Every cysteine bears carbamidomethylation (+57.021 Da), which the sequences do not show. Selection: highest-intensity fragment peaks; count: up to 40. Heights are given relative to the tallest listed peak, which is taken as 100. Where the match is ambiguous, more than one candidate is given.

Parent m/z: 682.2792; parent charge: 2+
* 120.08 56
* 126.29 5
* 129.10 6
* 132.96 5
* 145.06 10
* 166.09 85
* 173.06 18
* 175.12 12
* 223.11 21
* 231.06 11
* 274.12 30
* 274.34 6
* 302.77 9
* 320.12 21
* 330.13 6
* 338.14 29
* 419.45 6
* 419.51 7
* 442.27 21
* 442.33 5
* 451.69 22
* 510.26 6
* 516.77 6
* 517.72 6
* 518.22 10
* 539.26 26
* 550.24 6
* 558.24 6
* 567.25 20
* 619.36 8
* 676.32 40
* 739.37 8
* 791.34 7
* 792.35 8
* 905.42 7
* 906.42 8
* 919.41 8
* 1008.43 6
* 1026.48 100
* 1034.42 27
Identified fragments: [(175.12, "y1"), (539.26, "y4"), (676.32, "y5"), (791.34, "y6"), (919.41, "y7"), (1034.42, "y8"), (517.72, "y8^2"), (567.25, "y9^2"), (231.06, "b2"), (330.13, "b3"), (451.69, "y7-NH3^2"), (558.24, "y9-H2O^2")]
Candidate sequences:
- DDVDQDHSYNR - confident
Chemical formula: C54H78N18O24
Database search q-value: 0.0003
Protein: LD31235p (TORIP, Q9VW40)
Position in protein: 22-32
Taxon: Drosophila melanogaster
Precursor neutral mass: 1362.544 Da
Residues whose order the peaks leave open: S8-N10

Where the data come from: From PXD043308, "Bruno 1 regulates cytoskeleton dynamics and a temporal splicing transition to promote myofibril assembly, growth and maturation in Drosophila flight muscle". The sample was sourced from Drosophila melanogaster. The digestion used trypsin. Data were collected with HCD fragmentation on Q Exactive HF.